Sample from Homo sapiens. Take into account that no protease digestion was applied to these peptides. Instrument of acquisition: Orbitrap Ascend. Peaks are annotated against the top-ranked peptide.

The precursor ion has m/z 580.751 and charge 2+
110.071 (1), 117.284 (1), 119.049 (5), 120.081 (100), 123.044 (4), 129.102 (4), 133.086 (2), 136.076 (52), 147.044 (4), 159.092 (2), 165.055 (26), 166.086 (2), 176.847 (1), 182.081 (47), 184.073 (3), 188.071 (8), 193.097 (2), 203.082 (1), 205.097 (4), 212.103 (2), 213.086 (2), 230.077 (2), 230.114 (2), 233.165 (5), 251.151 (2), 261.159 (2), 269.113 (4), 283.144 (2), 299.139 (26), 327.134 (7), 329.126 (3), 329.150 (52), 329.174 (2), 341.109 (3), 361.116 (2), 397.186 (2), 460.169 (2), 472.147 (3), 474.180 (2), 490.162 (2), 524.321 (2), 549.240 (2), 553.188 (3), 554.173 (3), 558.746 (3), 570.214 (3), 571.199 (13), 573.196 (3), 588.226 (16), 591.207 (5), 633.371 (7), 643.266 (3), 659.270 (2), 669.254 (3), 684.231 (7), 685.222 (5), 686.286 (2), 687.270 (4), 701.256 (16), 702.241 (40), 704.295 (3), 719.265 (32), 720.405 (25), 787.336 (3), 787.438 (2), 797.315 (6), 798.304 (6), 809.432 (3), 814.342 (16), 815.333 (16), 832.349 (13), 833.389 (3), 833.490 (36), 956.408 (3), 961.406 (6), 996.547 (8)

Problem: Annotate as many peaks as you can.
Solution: 120.081 immonium F | 136.076 immonium Y | 182.081 y(1)+ | 212.103 b(2)-H2O+ | 213.086 b(2)-NH3+ | 230.077 DN internal | 230.114 b(2)+ | 233.165 LF-CO internal | 261.159 LF internal | 329.150 y(2)+ | 361.116 DNM internal | 460.169 TEDN internal | 474.180 b(4)+ | 490.162 EDNM internal | 570.214 b(5)-H2O+ | 571.199 b(5)-NH3+ | 588.226 b(5)+ | 701.256 b(6)-H2O+ | 702.241 b(6)-NH3+ | 719.265 b(6)+ | 814.342 b(7)-H2O+ | 832.349 b(7)+ | 961.406 b(8)-H2O+

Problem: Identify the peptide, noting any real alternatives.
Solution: QTEDNMLFY
Confidence in the match: very strong

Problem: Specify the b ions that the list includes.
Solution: b2, b4, b5, b6 and b7.